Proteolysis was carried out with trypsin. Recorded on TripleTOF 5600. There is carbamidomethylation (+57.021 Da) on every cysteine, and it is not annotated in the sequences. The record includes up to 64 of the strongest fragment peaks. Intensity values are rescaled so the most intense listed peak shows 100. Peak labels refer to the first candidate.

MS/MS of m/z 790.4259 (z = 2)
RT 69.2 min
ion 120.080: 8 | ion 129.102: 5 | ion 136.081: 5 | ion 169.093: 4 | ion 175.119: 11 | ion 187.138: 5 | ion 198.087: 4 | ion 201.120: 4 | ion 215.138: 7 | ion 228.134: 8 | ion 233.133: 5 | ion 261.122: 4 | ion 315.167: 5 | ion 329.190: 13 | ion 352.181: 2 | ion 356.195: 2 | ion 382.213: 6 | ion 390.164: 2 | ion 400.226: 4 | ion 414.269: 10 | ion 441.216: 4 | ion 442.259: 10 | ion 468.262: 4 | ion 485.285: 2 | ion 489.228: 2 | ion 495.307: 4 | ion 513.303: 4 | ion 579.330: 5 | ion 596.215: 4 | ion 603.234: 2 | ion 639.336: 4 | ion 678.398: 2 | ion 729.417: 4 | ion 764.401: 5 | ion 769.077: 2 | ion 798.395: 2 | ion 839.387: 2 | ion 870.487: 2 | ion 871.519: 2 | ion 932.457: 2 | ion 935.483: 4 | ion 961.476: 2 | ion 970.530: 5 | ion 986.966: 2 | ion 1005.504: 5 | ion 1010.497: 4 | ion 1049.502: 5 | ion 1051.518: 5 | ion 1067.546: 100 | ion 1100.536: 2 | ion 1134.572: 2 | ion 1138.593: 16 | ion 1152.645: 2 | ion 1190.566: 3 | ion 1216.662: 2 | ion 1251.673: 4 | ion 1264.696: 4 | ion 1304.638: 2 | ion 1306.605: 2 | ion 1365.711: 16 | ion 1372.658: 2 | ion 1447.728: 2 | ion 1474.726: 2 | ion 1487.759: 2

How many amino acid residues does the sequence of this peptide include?
It has 13 residues.

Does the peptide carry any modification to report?
No, none.

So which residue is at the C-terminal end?
R (arginine).

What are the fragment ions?
y1 +R (175.119) | y4 +YQL (579.330) | y5 +V (678.398) | y8 +PYE (1067.546) | y9 +A (1138.593) | y10 +L (1251.673) | y11 +N (1365.711) | b2 +TI (215.138) | b4 +NL (442.259) | b5 +A (513.303) | a4 (414.269) | IN internal (228.134) | PY internal (261.122) | PYE internal (390.164)

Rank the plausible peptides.
1. TINLAPYEVYQLR (confidence 99%)

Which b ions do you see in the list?
b2, b4 and b5.

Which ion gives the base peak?
m/z 1067.546 represents y8, namely the last 8 residues (PYEVYQLR), charge 1+.

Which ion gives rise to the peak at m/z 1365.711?
That peak, m/z 1365.711, is y11: the last 11 residues (NLAPYEVYQLR), charge 1+.

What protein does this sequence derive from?
Si:dkey-65b12.6 (A0A8C2BT39), residues 174 to 186 (not unique: other genes encoding it, 1).